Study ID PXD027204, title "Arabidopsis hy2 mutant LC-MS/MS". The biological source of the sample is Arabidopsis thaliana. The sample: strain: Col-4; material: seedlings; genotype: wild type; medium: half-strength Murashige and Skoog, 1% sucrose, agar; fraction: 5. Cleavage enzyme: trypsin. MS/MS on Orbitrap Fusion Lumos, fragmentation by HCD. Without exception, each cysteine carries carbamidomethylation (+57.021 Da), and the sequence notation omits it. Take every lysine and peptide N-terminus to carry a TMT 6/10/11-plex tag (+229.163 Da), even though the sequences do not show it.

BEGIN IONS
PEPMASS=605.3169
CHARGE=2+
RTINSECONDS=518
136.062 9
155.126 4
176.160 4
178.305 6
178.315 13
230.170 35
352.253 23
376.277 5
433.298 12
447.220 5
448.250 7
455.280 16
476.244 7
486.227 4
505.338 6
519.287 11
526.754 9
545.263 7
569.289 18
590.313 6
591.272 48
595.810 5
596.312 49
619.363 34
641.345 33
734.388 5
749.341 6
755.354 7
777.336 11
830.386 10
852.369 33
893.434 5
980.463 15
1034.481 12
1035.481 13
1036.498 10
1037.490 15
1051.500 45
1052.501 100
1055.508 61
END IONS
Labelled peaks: none
Candidate: unidentified